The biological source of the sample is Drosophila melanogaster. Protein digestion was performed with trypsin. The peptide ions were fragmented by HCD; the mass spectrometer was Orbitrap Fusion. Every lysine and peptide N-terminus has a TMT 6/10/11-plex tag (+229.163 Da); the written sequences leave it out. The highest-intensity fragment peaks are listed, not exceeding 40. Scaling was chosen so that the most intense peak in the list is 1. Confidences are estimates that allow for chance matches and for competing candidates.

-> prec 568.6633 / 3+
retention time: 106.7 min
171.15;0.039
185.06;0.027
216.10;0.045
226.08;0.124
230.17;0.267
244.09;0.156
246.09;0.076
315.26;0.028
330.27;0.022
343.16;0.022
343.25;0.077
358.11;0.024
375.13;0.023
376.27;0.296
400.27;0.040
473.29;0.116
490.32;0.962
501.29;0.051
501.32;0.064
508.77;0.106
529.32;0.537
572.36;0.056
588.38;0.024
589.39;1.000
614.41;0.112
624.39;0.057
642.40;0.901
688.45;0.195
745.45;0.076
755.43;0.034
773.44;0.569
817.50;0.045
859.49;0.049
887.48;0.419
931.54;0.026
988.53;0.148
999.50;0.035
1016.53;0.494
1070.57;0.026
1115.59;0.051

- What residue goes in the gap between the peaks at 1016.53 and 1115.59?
  A residue mass of 99.07, that of valine (V), matches the observed gap of 99.06.

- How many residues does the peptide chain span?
  Its length is 11 residues.

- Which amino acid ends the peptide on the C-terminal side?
  Lysine, i.e. K.

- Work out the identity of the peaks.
  y1+ +K (376.27), y2+ +N (490.32), y3+ +V (589.39), y4+ +V (688.45), y5+ +E (817.50), y6+ +N (931.54), b1+ +I (343.25), b2+ +G (400.27), b3+ +E (529.32), b4+ +L (642.40), b5+ +M (773.44), b6+ +N (887.48), b7+ +E (1016.53), b8+ +V (1115.59), y2-NH3+ (473.29), y3-NH3+ (572.36), b4-H2O+ (624.39), b5-H2O+ (755.43), b7-NH3+ (999.50), a1+ (315.26), a3+ (501.32), a4+ (614.41), a5+ (745.45), a6+ (859.49), a7+ (988.53), int. NE-CO (216.10), int. NE-H2O (226.08), int. NE (244.09), int. MN (246.09), int. NEV (343.16), int. MNE (375.13), intact tag (230.17)

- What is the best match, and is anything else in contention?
  IGELMNEVVNK
Match probability: 99%